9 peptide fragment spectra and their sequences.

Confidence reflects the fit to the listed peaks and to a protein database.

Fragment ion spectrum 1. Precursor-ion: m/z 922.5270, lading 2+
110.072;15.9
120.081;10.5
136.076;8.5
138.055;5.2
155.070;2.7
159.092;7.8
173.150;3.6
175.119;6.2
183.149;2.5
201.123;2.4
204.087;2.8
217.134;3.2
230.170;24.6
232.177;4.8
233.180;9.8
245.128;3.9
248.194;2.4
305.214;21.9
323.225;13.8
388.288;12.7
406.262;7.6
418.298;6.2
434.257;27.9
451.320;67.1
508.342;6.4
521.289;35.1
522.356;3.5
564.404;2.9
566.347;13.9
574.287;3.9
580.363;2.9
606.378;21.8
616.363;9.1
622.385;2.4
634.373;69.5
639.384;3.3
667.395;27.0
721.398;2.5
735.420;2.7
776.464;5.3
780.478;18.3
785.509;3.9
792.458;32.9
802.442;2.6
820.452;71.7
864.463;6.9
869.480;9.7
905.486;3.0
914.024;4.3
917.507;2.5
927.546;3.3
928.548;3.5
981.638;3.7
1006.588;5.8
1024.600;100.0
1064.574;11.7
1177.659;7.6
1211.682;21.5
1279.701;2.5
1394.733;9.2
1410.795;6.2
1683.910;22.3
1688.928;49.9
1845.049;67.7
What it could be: {"[TMTpro]-ESLWPFLTDK[TMTpro]": 0.99}
Calculated mass: 1843.0377 Da
Error: +1.0 ppm
Bonds covered: 9 of 9
Ion assignments:
- y6, 1024.600
- b4, 820.452
- b3, 634.373
- y1, 451.320
- b2, 521.289
- a4, 792.458
- b1, 434.257
- y3, 667.395
- cleaved tag, 305.214
- a3, 606.378
- y4, 780.478
- y2, 566.347
- b6, 1064.574
- imm F, 120.081
- b3-18, 616.363
- imm W, 159.092
- a1, 406.262
- b7, 1177.659
- y9, 1410.795
- y6-18, 1006.588
- internal PFLTD, 574.287
- internal PF, 245.128
- y5 isotope, 928.548
- y5, 927.546
- internal PF-28, 217.134
- b4-18, 802.442
- b5, 917.507
- internal SL, 201.123

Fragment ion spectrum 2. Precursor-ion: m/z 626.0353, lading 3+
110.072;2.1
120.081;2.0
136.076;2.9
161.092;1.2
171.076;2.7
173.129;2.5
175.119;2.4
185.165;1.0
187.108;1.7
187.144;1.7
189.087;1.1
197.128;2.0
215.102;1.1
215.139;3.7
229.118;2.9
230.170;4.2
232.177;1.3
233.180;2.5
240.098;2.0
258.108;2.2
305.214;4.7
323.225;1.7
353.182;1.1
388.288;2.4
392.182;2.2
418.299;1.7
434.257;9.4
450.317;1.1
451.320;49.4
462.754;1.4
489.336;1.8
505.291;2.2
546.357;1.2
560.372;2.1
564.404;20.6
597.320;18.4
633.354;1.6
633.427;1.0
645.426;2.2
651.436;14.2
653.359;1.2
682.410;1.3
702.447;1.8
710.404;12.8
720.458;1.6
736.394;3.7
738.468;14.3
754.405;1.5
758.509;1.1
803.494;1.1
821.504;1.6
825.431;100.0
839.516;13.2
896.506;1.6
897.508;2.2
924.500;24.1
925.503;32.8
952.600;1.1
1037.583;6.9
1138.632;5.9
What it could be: {"[TMTpro]-EYIDVITSSIK[TMTpro]": 0.99}
Calculated mass: 1875.0850 Da
Error: -0.5 ppm
Bonds covered: 10 of 10
Ion assignments:
- b4, 825.431
- y1, 451.320
- b5, 924.500
- y2, 564.404
- b2, 597.320
- y4, 738.468
- y3, 651.436
- y5, 839.516
- b3, 710.404
- b1, 434.257
- b6, 1037.583
- b7, 1138.632
- cleaved tag, 305.214
- internal IT, 215.139
- internal ID, 229.118
- imm Y, 136.076
- internal TS-18, 171.076
- internal YID, 392.182
- internal IT-18, 197.128
- internal IT-28, 187.144
- internal DV-28, 187.108
- y4-18, 720.458
- y5-18, 821.504
- a5, 896.506
- a3, 682.410
- internal TS-28, 161.092
- internal DV, 215.102
- y6, 952.600
- internal TS, 189.087
- y3-18, 633.427

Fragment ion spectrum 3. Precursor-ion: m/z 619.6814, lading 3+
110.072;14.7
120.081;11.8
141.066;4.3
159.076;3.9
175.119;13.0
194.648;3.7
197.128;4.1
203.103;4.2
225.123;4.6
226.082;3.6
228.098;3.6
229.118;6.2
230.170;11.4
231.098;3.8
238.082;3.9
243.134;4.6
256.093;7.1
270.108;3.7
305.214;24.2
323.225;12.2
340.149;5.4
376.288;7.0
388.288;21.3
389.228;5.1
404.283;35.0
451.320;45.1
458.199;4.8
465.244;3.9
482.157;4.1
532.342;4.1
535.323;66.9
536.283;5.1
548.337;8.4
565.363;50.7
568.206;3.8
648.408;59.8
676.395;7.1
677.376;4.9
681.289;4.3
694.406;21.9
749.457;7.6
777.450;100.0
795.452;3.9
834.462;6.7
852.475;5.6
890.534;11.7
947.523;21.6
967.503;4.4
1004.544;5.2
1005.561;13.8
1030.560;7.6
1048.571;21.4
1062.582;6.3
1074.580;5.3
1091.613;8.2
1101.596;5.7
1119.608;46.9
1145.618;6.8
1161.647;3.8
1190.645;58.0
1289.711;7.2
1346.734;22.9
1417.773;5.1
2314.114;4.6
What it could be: {"[TMTpro]-VMIELDGTENK[TMTpro]": 0.99}
Calculated mass: 1856.0210 Da
Error: +0.7 ppm
Bonds covered: 10 of 10
Ion assignments:
- b4, 777.450
- b2, 535.323
- b3, 648.408
- y2, 565.363
- y1, 451.320
- b1, 404.283
- cleaved tag, 305.214
- y3, 694.406
- b6, 1005.561
- b5, 890.534
- y2-17, 548.337
- a4, 749.457
- y3-18, 676.395
- a1, 376.288
- b8-18, 1145.618
- y5-18, 834.462
- b7, 1062.582
- internal LD, 229.118
- y5, 852.475
- y4-18^2, 389.228
- y3-17, 677.376
- internal IE-18, 225.123
- internal IE, 243.134
- y6, 967.503
- internal GT-18, 141.066
- internal TE-28, 203.103
- y4, 795.452
- internal GT, 159.076
- internal TE, 231.098

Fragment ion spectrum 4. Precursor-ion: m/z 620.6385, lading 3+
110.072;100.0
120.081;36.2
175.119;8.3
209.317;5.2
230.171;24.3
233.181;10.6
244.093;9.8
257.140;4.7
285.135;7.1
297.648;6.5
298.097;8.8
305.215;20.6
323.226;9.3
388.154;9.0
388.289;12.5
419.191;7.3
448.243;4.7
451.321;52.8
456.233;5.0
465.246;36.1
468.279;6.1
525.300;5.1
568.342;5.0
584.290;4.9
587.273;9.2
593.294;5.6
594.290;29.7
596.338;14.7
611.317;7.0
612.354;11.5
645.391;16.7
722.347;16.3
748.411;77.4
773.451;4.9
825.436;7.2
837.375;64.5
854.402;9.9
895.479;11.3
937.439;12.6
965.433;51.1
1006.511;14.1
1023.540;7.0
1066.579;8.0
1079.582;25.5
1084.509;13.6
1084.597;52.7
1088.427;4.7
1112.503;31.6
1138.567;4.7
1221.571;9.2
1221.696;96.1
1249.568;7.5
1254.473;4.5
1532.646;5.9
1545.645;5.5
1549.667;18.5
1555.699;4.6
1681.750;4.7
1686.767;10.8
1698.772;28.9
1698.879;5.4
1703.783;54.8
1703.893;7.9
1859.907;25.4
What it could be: {"[TMTpro]-C[Carbamidomethyl]EQDQFHC[Carbamidomethyl]K[TMTpro]": 0.99}
Calculated mass: 1858.8951 Da
Error: -0.8 ppm
Bonds covered: 8 of 8
Ion assignments:
- imm H, 110.072
- y3, 748.411
- b4, 837.375
- y1, 451.321
- b5, 965.433
- imm F, 120.081
- b1, 465.246
- b6, 1112.503
- b2, 594.290
- precursor, 1859.907
- cleaved tag, 305.215
- b3, 722.347
- y5-17, 1006.511
- a6, 1084.509
- a5, 937.439
- y4, 895.479
- internal QD, 244.093
- a7, 1221.571
- internal HC[Carbamidomethyl], 298.097
- b7, 1249.568
- internal FH, 285.135
- y5, 1023.540
- internal FH-28, 257.140
- y4^2, 448.243
- y6, 1138.567

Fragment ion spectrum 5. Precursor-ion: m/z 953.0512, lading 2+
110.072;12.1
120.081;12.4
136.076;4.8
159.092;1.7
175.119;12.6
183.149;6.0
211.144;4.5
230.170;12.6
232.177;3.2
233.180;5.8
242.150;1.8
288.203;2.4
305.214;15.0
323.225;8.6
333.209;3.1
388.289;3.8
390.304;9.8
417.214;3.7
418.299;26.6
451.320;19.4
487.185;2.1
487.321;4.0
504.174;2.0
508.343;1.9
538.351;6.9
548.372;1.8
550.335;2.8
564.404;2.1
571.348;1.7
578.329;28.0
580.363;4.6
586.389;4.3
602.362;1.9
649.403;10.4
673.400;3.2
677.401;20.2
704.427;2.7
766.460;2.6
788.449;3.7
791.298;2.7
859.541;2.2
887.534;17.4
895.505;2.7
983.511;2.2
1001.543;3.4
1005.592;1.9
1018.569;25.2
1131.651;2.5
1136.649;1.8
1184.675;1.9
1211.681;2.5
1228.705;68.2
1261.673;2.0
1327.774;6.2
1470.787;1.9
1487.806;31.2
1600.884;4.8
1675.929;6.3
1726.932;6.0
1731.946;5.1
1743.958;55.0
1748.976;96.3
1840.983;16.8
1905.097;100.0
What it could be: {"[TMTpro]-IC[Carbamidomethyl]VPIPTFASLNLR": 0.99}
Calculated mass: 1904.0878 Da
Error: +0.0 ppm
Bonds covered: 9 of 13
Ion assignments:
- precursor, 1905.097
- y11, 1228.705
- y13, 1487.806
- b2, 578.329
- b1, 418.299
- y9, 1018.569
- b3, 677.401
- b5, 887.534
- cleaved tag, 305.214
- y1, 175.119
- imm F, 120.081
- a3, 649.403
- a1, 390.304
- y12, 1327.774
- b12-17, 1600.884
- internal PTFA, 417.214
- y9-17, 1001.543
- y6, 673.400
- a2, 550.335
- y10, 1131.651
- y11-17, 1211.681
- y2, 288.203
- a5, 859.541
- y13-17, 1470.787
- y5, 602.362

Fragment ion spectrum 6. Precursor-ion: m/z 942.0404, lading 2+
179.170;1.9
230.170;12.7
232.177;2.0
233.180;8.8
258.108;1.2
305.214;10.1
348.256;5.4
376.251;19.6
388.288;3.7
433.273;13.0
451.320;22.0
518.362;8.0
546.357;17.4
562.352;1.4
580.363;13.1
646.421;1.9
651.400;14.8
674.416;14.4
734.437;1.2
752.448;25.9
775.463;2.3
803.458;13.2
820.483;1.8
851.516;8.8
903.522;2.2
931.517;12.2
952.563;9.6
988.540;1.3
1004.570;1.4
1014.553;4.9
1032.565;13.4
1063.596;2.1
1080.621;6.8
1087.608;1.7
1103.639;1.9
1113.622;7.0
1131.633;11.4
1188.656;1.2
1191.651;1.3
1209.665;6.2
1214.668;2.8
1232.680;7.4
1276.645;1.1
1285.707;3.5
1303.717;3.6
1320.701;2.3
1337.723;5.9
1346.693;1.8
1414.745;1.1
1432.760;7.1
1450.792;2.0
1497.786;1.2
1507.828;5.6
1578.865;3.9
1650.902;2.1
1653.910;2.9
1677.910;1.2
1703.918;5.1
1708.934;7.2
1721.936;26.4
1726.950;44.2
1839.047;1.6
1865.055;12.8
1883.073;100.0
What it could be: {"[TMTpro]-AGIQEQTVTAEK[TMTpro]": 0.99}
Calculated mass: 1882.0657 Da
Error: +0.3 ppm
Bonds covered: 11 of 11
Ion assignments:
- precursor, 1883.073
- y4, 752.448
- y1, 451.320
- b1, 376.251
- b3, 546.357
- y3, 651.400
- b4, 674.416
- b7, 1032.565
- b5, 803.458
- y2, 580.363
- b2, 433.273
- b6, 931.517
- b8, 1131.633
- cleaved tag, 305.214
- y6, 952.563
- y5, 851.516
- a3, 518.362
- b9, 1232.680
- b11, 1432.760
- b8-18, 1113.622
- y7, 1080.621
- y8, 1209.665
- y9, 1337.723
- y11, 1507.828
- a1, 348.256
- b7-18, 1014.553
- b10, 1303.717
- b10-18, 1285.707
- b9-18, 1214.668
- y9-17, 1320.701
- a5, 775.463
- a6, 903.522
- y7-17, 1063.596
- a4, 646.421
- a8, 1103.639
- a7, 1004.570
- y2-18, 562.352
- y8-18, 1191.651
- y4-18, 734.437
- internal QE, 258.108
- b11-18, 1414.745

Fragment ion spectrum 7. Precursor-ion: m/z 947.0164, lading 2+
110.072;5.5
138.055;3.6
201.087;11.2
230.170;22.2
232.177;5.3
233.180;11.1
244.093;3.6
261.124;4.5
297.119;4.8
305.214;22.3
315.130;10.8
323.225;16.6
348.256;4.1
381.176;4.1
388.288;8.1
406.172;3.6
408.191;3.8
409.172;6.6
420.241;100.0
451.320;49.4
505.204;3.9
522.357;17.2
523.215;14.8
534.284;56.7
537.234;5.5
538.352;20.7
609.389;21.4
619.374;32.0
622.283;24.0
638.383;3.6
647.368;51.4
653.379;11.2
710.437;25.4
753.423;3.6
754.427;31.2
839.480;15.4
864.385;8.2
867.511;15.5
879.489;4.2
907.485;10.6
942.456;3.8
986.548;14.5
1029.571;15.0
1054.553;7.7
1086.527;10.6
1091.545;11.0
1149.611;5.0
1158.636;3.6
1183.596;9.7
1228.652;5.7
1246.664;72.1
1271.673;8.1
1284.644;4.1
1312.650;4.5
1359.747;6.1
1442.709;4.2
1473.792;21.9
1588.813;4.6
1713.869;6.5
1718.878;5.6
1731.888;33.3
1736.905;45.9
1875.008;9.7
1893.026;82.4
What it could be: {"[TMTpro]-GRPHSC[Carbamidomethyl]SPTSAK[TMTpro]": 0.95, "[TMTpro]-NNIPYFETSAK[TMTpro] with an M+1 precursor": 0.05}
Calculated mass: 1892.0184 Da
Error: -0.1 ppm
Bonds covered: 5 of 11
Ion assignments (best match):
- precursor, 1893.026
- y1, 451.320
- y4, 710.437
- cleaved tag, 305.214
- y3, 609.389
- y2, 522.357
- b5, 839.480
- b8, 1183.596
- y7, 1054.553
- imm H, 110.072
- b11, 1442.709
- b9, 1284.644

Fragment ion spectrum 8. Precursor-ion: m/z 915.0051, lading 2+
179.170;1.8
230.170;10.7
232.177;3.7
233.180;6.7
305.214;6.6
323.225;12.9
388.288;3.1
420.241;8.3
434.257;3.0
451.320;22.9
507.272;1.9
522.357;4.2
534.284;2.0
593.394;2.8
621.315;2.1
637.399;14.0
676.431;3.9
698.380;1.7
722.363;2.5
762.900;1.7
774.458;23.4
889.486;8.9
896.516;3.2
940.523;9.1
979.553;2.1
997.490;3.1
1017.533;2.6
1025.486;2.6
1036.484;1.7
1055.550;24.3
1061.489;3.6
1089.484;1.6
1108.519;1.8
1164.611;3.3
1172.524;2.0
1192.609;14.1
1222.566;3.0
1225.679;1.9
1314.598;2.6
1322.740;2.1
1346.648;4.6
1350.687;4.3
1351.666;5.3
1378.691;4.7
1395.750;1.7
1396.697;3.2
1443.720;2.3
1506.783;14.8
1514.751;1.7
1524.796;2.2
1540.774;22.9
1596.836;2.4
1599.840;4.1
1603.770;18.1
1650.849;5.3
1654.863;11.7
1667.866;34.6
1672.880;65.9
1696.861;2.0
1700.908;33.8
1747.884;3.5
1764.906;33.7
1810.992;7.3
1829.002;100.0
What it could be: {"[TMTpro]-DSPPPGSGPGPQK[TMTpro]": 0.90}
Calculated mass: 1827.9976 Da
Error: -1.1 ppm
Bonds covered: 5 of 12
Ion assignments:
- precursor, 1829.002
- y1, 451.320
- b1, 420.241
- cleaved tag, 305.214
- b12, 1378.691
- y3, 676.431
- y11, 1322.740
- y10, 1225.679
- b2, 507.272

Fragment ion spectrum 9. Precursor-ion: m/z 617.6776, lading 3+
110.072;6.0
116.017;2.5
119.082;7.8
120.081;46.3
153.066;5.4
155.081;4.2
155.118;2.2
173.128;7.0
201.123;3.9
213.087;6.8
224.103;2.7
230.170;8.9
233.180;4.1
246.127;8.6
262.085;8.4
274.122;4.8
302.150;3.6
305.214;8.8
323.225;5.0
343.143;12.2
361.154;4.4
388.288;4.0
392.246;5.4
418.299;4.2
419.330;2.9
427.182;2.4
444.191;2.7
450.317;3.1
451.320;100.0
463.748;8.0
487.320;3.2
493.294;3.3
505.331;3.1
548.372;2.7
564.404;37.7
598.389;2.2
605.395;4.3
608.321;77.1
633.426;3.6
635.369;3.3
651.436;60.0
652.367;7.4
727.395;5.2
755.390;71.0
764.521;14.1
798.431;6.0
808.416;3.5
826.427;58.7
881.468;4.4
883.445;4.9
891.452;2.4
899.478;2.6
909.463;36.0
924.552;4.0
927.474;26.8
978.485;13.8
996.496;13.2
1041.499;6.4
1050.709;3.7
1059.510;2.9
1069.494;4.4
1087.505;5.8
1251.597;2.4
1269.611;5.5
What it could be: {"[TMTpro]-STDFATC[Carbamidomethyl]LSIK[TMTpro]": 0.99}
Calculated mass: 1850.0105 Da
Error: +0.3 ppm
Bonds covered: 10 of 10
Ion assignments:
- y1, 451.320
- b3, 608.321
- b4, 755.390
- y3, 651.436
- b5, 826.427
- imm F, 120.081
- y2, 564.404
- b6-18, 909.463
- b6, 927.474
- y4, 764.521
- internal C[Carbamidomethyl]LS-18, 343.143
- cleaved tag, 305.214
- internal C[Carbamidomethyl]L-28, 246.127
- internal TC[Carbamidomethyl], 262.085
- internal LS-28, 173.128
- a5, 798.431
- b7, 1087.505
- b9-18, 1269.611
- b1, 392.246
- a4, 727.395
- internal C[Carbamidomethyl]L, 274.122
- internal C[Carbamidomethyl]LS, 361.154
- b7-18, 1069.494
- y5, 924.552
- internal LS, 201.123
- y3-18, 633.426
- b5-18, 808.416
- b2, 493.294
- a7, 1059.510
- a6, 899.478

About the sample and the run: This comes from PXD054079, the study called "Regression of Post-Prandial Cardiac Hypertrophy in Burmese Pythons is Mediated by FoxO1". Origin (species): Python bivittatus. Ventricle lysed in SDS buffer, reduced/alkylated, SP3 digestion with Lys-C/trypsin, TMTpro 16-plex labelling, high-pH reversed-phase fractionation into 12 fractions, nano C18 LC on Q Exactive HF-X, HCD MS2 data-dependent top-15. The proteins had been digested by trypsin. Analysis was carried out on Q Exactive HF-X. These are deconvoluted peaks, so an ion of higher charge, the precursor included, can appear at its 1+ m/z.